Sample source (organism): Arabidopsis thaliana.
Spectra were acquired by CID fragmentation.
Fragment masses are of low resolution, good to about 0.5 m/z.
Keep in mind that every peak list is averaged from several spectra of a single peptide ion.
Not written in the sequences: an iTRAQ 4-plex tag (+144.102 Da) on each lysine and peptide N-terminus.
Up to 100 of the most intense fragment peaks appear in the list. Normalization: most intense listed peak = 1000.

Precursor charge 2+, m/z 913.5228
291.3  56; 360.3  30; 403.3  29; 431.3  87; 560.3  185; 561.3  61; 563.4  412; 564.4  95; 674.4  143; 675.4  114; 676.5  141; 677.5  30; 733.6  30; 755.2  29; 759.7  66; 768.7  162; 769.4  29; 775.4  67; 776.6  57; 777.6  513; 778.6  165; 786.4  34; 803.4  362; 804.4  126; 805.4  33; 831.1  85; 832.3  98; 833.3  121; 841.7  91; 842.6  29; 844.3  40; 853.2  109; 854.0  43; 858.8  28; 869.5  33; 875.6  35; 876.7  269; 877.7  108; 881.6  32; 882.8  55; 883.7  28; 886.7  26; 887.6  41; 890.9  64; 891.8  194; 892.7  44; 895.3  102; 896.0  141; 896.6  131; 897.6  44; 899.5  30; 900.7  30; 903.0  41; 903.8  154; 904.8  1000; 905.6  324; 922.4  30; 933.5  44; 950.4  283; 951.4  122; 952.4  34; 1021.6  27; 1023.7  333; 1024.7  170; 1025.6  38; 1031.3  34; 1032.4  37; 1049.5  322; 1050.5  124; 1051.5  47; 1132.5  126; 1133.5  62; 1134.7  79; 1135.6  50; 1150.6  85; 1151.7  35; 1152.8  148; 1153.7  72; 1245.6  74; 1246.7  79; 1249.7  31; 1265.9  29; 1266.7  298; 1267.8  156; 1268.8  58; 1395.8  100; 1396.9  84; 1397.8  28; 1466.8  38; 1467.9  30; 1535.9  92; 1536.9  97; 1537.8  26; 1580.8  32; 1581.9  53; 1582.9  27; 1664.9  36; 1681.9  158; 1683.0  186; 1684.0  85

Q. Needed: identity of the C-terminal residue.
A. Lysine, i.e. K.

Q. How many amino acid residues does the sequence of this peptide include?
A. Its length is 12 residues.

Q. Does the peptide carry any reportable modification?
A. No modifications to list.

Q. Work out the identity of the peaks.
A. 291.3 is y1, 360.3 is b2, 403.3 is a3, 431.3 is b3, 560.3 is b4, 561.3 is b4 iso1, 563.4 is y2, 564.4 is y2 iso1, 674.4 is b5, 676.5 is y3, 677.5 is y3 iso1, 768.7 is b11^2, 775.4 is a6, 777.6 is y4, 778.6 is y4 iso1, 786.4 is b6-17, 803.4 is b6, 804.4 is b6 iso1, 876.7 is y5, 877.7 is y5 iso1, 904.8 is precursor-18^2, 922.4 is a7, 933.5 is b7-17, 950.4 is b7, 951.4 is b7 iso1, 1023.7 is y6, 1024.7 is y6 iso1, 1032.4 is b8-17, 1049.5 is b8, 1050.5 is b8 iso1, 1132.5 is b9-18, 1134.7 is y7-18, 1150.6 is b9, 1151.7 is b9 iso1, 1152.8 is y7, 1153.7 is y7 iso1, 1245.6 is b10-18, 1246.7 is b10-17, 1249.7 is y8-17, 1266.7 is y8, 1267.8 is y8 iso1, 1395.8 is y9, 1396.9 is y9 iso1, 1466.8 is y10, 1467.9 is y10 iso1, 1535.9 is b11, 1536.9 is b11 iso1, 1580.8 is y11

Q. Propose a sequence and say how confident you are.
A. TNAENEFVTIKK, near certain

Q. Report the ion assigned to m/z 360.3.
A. m/z 360.3 corresponds to b2, i.e. the first 2 residues (TN), charge 1+.

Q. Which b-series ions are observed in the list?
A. b2, b3, b4, b5, b6, b7, b8, b9 and b11.

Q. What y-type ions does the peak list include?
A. y1, y2, y3, y4, y5, y6, y7, y8, y9, y10 and y11.